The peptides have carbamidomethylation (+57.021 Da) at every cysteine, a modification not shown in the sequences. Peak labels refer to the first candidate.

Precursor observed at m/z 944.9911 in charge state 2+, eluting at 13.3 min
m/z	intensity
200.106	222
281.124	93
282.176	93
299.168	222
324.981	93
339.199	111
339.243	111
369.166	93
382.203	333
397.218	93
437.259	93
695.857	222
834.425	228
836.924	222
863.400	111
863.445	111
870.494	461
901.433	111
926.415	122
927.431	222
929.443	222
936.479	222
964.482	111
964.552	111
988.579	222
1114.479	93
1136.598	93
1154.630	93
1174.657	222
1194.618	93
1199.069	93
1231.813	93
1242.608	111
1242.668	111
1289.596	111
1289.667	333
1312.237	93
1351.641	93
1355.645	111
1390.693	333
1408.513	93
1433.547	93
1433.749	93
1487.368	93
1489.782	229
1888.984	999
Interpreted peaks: 988.58 y8 | 1174.66 y10 | 1289.67 y11 | 1390.69 y12 | 695.86 y12^2 | 1489.78 y13 | 200.11 b2 | 299.17 b3 | 901.43 b9 | 1242.61 b12 | 836.92 y15-NH3^2 | 382.20 b4-H2O | 863.45 b16-NH3^2 | 936.48 p-NH3^2 | 1888.98 p
Interpretation: AQVTVTDADNKVIMQQK - probable, 90%
PTMs: none | Elemental formula: C79H137N23O28S | Intensity explained: 52% | Bond coverage: 8 of 16 | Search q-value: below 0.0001 | Precursor neutral mass: 1887.968 Da

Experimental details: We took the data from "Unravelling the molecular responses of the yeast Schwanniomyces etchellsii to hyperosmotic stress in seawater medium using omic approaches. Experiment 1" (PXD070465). Sample conditions: organism: Schwanniomyces etchellsii; strain: CECT 11406; material: yeast cells. Digestion of the proteins employed trypsin. The instrument in this experiment was TripleTOF 6600+.